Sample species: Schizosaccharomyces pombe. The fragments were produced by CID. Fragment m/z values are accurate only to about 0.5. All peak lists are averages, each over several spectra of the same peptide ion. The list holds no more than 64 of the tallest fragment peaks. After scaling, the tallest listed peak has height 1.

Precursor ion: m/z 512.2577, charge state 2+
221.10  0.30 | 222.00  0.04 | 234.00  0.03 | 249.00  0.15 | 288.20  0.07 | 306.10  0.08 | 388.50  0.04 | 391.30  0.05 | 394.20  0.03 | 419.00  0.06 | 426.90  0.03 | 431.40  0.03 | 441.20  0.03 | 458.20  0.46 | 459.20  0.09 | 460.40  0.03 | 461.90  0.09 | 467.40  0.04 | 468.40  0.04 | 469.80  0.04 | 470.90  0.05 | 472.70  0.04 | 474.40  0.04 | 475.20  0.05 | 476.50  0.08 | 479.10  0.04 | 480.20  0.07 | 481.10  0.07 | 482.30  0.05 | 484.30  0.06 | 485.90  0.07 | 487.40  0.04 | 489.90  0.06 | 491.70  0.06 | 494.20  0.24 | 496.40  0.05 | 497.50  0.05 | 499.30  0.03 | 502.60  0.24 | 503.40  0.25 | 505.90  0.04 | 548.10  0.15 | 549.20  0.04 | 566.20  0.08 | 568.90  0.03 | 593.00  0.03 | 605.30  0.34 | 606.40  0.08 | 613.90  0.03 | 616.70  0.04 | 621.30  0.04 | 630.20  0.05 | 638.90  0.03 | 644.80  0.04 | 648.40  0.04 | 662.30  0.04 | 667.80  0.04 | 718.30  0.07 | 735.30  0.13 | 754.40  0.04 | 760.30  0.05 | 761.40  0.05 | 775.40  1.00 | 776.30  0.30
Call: TFGLM(ox)PWR (confidence 0.99)
Modifications: oxidation on M5; Elemental formula: C48H70N12O11S; Share of listed intensity explained: 57%; Protein: Diacylglycerol O-acyltransferase 1 (dga1, O74850); Protein positions: 280-287; Stretches of unproven order: P6-R8
Annotated peaks:
221.10  0.30 a2 | 222.00  0.04 ? | 234.00  0.03 ? | 249.00  0.15 b2 | 288.20  0.07 ? | 306.10  0.08 b3 | 388.50  0.04 ? | 391.30  0.05 ? | 394.20  0.03 ? | 419.00  0.06 ? | 426.90  0.03 ? | 431.40  0.03 ? | 441.20  0.03 y3-NH3 | 458.20  0.46 y3 | 459.20  0.09 y3 isotope | 460.40  0.03 ? | 461.90  0.09 y7++ | 467.40  0.04 ? | 468.40  0.04 ? | 469.80  0.04 ? | 470.90  0.05 ? | 472.70  0.04 ? | 474.40  0.04 ? | 475.20  0.05 ? | 476.50  0.08 ? | 479.10  0.04 ? | 480.20  0.07 ? | 481.10  0.07 ? | 482.30  0.05 ? | 484.30  0.06 ? | 485.90  0.07 ? | 487.40  0.04 ? | 489.90  0.06 ? | 491.70  0.06 ? | 494.20  0.24 ? | 496.40  0.05 ? | 497.50  0.05 ? | 499.30  0.03 ? | 502.60  0.24 ? | 503.40  0.25 precursor-H2O++ | 505.90  0.04 ? | 548.10  0.15 b5-H2O | 549.20  0.04 b5-H2O isotope | 566.20  0.08 b5 | 568.90  0.03 ? | 593.00  0.03 ? | 605.30  0.34 y4 | 606.40  0.08 y4 isotope | 613.90  0.03 ? | 616.70  0.04 ? | 621.30  0.04 ? | 630.20  0.05 ? | 638.90  0.03 ? | 644.80  0.04 ? | 648.40  0.04 ? | 662.30  0.04 ? | 667.80  0.04 ? | 718.30  0.07 y5 | 735.30  0.13 ? | 754.40  0.04 ? | 760.30  0.05 ? | 761.40  0.05 ? | 775.40  1.00 y6 | 776.30  0.30 y6 isotope